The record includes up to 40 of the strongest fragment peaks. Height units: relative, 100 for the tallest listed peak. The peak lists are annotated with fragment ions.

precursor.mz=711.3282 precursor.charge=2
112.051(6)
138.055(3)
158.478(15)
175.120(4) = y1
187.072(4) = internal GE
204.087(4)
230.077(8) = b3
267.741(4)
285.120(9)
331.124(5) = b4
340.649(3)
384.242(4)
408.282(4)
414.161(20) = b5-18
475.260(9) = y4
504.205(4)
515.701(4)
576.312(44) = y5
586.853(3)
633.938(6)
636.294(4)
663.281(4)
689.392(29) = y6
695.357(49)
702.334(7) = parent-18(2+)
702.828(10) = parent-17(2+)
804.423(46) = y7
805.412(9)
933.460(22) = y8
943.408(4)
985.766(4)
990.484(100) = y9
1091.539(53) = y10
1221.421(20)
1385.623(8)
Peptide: GDGTTGEDITSNVR (firm)
Chemical formula: C55H92N18O26 | Error: -0.8 ppm | Share of listed intensity explained: 68% | Bonds covered: 9 of 13 | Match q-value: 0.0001 | Organism: Escherichia coli | Order taken from the database: G1-G3, S11-V13

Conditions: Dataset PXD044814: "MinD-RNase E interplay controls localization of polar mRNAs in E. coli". Source species: Escherichia coli. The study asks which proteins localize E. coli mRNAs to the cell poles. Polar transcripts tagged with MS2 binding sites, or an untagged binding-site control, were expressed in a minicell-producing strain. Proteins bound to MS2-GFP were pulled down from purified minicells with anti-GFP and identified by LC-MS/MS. Sample details: strain: chi1488 (minicell-producing); material: minicells (cell poles); extract: anti-GFP pull-down of MS2-GFP-bound RNA, on-bead tryptic digest. The sample was digested using trypsin. The mass spectrometer used for acquisition was Q Exactive Plus. Where isotope peaks gave a fragment's charge, it was converted to its singly charged m/z.